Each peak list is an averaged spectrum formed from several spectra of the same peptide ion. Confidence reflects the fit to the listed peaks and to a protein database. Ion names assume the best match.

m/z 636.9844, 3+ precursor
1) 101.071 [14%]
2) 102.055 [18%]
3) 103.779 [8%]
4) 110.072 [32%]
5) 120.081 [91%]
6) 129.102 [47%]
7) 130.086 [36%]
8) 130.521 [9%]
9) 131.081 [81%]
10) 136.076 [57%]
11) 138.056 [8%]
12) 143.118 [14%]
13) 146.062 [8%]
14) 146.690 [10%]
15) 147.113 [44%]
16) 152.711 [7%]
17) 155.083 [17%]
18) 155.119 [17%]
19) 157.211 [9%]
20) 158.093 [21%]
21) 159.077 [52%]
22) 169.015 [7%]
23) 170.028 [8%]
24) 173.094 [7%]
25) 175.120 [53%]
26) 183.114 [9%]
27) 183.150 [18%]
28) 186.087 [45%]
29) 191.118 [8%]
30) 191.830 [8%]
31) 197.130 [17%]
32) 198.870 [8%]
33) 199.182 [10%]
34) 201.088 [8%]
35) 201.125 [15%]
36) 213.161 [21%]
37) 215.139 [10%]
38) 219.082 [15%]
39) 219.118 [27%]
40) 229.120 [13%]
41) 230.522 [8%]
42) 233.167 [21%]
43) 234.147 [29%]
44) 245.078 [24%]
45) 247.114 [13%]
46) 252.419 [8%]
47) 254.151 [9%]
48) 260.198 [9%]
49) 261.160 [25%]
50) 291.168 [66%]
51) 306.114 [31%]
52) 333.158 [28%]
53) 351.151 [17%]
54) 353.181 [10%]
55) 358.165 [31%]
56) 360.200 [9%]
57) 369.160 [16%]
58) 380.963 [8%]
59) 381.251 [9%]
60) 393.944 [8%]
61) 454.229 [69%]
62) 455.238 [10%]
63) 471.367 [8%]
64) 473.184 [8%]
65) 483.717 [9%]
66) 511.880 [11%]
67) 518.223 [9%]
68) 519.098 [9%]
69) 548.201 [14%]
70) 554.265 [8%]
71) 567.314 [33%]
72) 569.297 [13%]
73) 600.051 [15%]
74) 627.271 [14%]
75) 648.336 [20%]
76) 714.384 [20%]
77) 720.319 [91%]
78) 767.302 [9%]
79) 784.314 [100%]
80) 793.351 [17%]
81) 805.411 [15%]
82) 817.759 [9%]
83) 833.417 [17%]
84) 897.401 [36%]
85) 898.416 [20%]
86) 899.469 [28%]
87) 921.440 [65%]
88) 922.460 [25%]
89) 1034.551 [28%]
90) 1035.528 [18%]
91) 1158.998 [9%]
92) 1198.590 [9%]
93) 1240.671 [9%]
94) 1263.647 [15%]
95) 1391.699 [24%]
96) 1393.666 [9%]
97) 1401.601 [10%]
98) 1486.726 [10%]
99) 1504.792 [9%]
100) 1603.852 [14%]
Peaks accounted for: y1 +K 147.113, y2 +S 234.147, y3 +G 291.168, y4 +Y 454.229, y5 +L 567.314, y6 +F 714.384, y8 +GQ 899.469, y11 +DLI 1240.671, y12 +E[+21.9819] 1391.699, y13 +L 1504.792, y14 +V 1603.852, b2 +SA 159.077, b3 +M[+15.9949] 306.114, b7 784.314, b8 +L 897.401, y1-H2O 129.102, y1-NH3 130.086, y13-H2O 1486.726, b7-CH4SO 720.319, a2 131.081, GQF internal 333.158, M[+15.9949]VL internal 360.200, imm(Q) 101.071, imm(F) 120.081, imm(Y) 136.076, y4 isotope 455.238, b8 isotope 898.416
Likeliest peptide: SAM[+15.9949]VLEDLIGQFLYGSK plus a sodium ion in place of a proton (+21.982 Da), site not determined
Confidence: near certain

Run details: Sample source (organism): Escherichia coli. Spectra were acquired by HCD fragmentation.